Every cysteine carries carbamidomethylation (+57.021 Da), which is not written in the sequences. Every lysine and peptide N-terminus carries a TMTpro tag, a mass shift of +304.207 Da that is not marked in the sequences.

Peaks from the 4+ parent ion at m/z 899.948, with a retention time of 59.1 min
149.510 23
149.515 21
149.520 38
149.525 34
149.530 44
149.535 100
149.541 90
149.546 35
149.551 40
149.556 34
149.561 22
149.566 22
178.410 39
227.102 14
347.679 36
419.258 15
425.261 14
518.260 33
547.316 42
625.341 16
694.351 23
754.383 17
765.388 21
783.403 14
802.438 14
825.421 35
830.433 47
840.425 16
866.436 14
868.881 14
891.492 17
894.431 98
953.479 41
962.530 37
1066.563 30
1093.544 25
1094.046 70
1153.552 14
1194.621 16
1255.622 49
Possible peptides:
- NQM[+15.9949]AEPPPPEPPAGPSEVEQQLQAEAEHLR: high, 90%
Calculated mass: 3595.7538 Da; Share of listed intensity explained: 38%; Backbone bonds with an ion: 14 of 29; Neutral mass: 3595.763 Da; Residues the ladder does not order: P6-E10, P11-S16, E17-Q20, A26-E27, H28-R30
Annotation: 419.258 b1, 425.261 y3, 518.260 internal-PPPPE, 547.316 b2, 625.341 y5, 694.351 b3, 754.383 y6, 765.388 b4, 825.421 y7, 830.433 b5-64, 840.425 y14^2, 866.436 a5, 894.431 b5, 953.479 y8, 1066.563 y9, 1093.544 y20^2, 1194.621 y10

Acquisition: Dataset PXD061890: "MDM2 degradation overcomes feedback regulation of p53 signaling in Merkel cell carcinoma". Sample: Homo sapiens. Protein digestion was performed with trypsin. Instrument: Orbitrap Fusion Lumos, HCD.